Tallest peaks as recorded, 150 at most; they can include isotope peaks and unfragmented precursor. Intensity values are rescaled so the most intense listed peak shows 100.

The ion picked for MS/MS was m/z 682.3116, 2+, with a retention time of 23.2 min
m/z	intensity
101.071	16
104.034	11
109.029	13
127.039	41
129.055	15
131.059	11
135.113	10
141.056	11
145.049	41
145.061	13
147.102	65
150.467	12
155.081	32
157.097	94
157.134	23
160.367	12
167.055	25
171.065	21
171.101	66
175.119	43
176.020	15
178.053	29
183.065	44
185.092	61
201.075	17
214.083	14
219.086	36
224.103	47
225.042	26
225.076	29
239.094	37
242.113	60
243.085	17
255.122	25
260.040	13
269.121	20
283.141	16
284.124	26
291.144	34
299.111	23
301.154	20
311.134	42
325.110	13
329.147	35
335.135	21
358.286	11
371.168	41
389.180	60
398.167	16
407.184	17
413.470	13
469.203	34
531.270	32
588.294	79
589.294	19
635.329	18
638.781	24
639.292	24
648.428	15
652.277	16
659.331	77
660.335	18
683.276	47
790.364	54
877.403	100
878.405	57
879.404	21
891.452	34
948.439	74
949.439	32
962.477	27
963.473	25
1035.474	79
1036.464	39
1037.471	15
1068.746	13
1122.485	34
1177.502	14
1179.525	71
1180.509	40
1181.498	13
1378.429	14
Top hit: SPGSSASMAGPAGMR, probability 99%
Elemental formula: C53H90N18O20S2
Calculated mass: 1362.6020 Da
Precursor error: +4.9 ppm
Share of listed intensity explained: 46%
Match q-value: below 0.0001
Organism: Chlamydomonas reinhardtii
Precursor neutral mass: 1362.609 Da
Stretches of unproven order: S1-P2, P11-M14
Matched peaks:
145.06	int(GS)
155.08	int(PG)
157.10	a2
175.12	y1
185.09	b2
224.10	b3-H2O
242.11	b3
283.14	int(GPAG)
311.13	b4-H2O
329.15	b4
398.17	b5-H2O
469.20	b6-H2O
531.27	y5
588.29	y6
589.29	y6+i
659.33	y7
660.34	y7+i
790.36	y8
877.40	y9
878.41	y9+i
879.40	y9+2i
948.44	y10
949.44	y10+i
1035.47	y11
1179.53	y13

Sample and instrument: The material is from Chlamydomonas reinhardtii. Experimental condition: strain: 21gr (CC-1690, mt+); genotype: wild type; material: cilia. The enzyme used for digestion was trypsin. Spectra were recorded on Q Exactive HF using HCD fragmentation.